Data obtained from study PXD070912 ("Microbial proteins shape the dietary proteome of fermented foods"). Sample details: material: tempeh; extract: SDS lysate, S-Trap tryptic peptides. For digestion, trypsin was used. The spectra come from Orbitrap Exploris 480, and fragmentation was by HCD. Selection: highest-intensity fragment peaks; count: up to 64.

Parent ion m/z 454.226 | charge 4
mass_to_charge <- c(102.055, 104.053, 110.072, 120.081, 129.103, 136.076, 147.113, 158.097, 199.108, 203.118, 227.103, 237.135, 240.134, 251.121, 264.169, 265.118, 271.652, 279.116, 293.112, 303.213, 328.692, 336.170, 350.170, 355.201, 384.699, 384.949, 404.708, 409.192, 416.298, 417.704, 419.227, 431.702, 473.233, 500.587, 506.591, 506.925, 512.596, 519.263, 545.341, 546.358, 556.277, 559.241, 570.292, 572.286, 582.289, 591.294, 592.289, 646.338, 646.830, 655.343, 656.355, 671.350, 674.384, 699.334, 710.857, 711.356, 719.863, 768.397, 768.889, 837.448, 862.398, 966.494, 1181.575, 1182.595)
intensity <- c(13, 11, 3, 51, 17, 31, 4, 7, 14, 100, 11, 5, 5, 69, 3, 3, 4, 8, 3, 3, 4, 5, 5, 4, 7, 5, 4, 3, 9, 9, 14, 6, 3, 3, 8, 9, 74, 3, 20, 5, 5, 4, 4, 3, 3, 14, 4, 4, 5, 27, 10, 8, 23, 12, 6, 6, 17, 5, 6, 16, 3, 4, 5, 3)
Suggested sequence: FMPEKGSAEYEELRK
ID confidence: 0.99
PTMs: none; Elemental formula: C80H124N20O26S; Explained intensity: 69%; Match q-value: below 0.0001
Annotation: 512.596 -> y13(3+) | 251.121 -> a2 | 120.081 -> immonium F | 136.076 -> immonium Y | 655.343 -> y11(2+) | 674.384 -> y5 | 545.341 -> y4 | 719.863 -> y12(2+) | 129.103 -> y1-H2O | 837.448 -> y6 | 419.227 -> y6(2+) | 591.294 -> y10(2+) | 199.108 -> int(PE-CO) | 102.055 -> immonium E | 227.103 -> int(PE) | 104.053 -> immonium M | 416.298 -> y3 | 279.116 -> b2 | 384.699 -> y13(4+) | 711.356 -> y12-NH3(2+) | 710.857 -> y12-H2O(2+) | 1181.575 -> y10 | 384.949 -> y13(4+) iso1 | 768.397 -> y13(2+) | 646.830 -> y11-NH3(2+) | 556.277 -> y14(3+) | 328.692 -> y5-H2O(2+) | 147.113 -> y1 | 966.494 -> y7 | 646.338 -> y11-H2O(2+) | 355.201 -> int(PEK) | 570.292 -> int(PEKGSA) | 303.213 -> y2 | 293.112 -> int(EY) | 582.289 -> y10-H2O(2+) | 265.118 -> int(EY-CO) | 519.263 -> y8(2+) | 264.169 -> y4-H2O(2+)